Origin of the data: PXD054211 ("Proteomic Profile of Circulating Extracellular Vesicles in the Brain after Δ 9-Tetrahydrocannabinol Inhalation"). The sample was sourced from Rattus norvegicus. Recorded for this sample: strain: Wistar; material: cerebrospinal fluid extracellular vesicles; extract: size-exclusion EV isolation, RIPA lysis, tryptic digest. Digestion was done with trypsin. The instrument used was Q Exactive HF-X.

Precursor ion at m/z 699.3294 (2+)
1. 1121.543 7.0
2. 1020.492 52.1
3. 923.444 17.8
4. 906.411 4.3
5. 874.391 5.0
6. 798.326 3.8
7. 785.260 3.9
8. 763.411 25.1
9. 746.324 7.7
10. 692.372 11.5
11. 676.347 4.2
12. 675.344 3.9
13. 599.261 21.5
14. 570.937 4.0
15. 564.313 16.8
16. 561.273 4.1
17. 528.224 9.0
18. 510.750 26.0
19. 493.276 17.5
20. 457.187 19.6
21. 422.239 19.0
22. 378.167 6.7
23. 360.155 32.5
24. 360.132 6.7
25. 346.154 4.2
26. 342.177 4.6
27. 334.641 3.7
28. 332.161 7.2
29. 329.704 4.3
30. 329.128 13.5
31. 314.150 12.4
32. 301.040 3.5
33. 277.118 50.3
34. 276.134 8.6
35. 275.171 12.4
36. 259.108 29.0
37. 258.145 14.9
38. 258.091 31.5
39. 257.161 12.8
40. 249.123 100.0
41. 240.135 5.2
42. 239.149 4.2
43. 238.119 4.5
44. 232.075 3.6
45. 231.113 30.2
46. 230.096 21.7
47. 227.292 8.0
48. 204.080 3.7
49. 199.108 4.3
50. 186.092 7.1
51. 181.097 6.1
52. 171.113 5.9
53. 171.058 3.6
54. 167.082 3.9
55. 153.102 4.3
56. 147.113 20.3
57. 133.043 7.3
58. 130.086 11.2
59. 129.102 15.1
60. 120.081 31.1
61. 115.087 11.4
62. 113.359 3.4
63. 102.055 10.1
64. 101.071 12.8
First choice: EFTPC(cam)AQAAFQK
P(correct): 0.99
Modifications: carbamidomethylation on C5
Theoretical neutral mass: 1396.6445 Da
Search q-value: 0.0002
Observed mass: 1396.644 Da
Fragment annotation: 147.11: y1, 275.17: y2, 422.24: y3, 493.28: y4, 564.31: y5, 692.37: y6, 763.41: y7, 923.44: y8, 1020.49: y9, 510.75: y9^2, 1121.54: y10, 561.27: y10^2, 277.12: b2, 378.17: b3, 129.10: y1-H2O, 130.09: y1-NH3, 257.16: y2-H2O, 258.15: y2-NH3, 675.34: y6-NH3, 906.41: y8-NH3, 259.11: b2-H2O, 360.16: b3-H2O, 102.06: a1, 249.12: a2, 171.11: internal TP-CO, 181.10: internal TP-H2O, 199.11: internal TP, 204.08: internal C(cam)A-CO, 230.10: internal PC(cam)-CO, 232.08: internal C(cam)A, 258.09: internal PC(cam), 276.13: internal FQ, 329.13: internal PC(cam)A, 342.18: internal AQAA, 360.13: internal C(cam)AQ, 457.19: internal PC(cam)AQ, 528.22: internal PC(cam)AQA, 599.26: internal PC(cam)AQAA, 101.07: imm Q, 120.08: imm F, 133.04: imm C(cam)